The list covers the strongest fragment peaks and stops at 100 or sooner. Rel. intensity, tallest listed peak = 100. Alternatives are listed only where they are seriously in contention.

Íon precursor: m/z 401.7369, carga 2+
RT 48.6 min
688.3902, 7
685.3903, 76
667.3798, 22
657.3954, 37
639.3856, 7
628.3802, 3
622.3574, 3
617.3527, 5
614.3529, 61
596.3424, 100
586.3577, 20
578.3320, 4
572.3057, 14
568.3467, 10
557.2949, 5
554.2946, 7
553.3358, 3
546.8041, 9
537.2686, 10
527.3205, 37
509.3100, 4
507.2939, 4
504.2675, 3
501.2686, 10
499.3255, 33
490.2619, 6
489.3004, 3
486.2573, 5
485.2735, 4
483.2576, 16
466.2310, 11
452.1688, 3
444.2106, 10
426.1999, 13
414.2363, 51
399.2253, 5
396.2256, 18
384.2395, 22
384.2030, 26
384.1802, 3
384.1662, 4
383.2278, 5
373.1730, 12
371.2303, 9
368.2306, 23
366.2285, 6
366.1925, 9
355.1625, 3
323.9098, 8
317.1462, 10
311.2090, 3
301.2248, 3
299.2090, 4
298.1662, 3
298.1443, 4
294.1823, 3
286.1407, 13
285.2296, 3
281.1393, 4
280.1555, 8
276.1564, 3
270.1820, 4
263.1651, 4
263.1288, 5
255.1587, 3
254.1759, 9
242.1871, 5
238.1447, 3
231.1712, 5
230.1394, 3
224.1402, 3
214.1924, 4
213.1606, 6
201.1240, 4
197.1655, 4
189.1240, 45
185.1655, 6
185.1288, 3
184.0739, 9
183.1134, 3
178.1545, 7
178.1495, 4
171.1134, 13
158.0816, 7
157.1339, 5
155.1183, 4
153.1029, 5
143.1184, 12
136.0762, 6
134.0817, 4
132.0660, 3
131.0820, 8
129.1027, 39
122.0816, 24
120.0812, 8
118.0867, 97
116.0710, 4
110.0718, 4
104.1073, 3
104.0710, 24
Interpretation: KLGDISAV, near certain, 99%
Molecular formula: C35H63N9O12; Monoisotopic mass: 801.4596 Da; Bond coverage: 6 of 7; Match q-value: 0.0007; Measured neutral mass: 801.459 Da
Identified fragments:
- 118.0867: y1
- 171.1134: y2-H2O
- 183.1134: int. IS-H2O
- 189.1240: y2
- 201.1240: int. IS
- 214.1924: a2
- 242.1871: b2
- 255.1587: b5-H2O++
- 276.1564: y3
- 286.1407: int. LGD
- 299.2090: b3
- 371.2303: y4-H2O
- 373.1730: int. GDIS
- 396.2256: b4-H2O
- 399.2253: int. LGDI
- 414.2363: b4
- 486.2573: y5-H2O
- 499.3255: a5
- 504.2675: y5
- 509.3100: b5-H2O
- 527.3205: b5
- 586.3577: a6
- 596.3424: b6-H2O
- 614.3529: b6
- 657.3954: a7
- 667.3798: b7-H2O
- 685.3903: b7

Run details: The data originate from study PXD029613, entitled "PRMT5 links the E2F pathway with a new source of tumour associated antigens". Sample source (organism): Homo sapiens. Recorded for this sample: strain: HCT116; material: colon cancer cells. The spectra come from peptides that were not subjected to protease digestion. Measured on Orbitrap Fusion Lumos.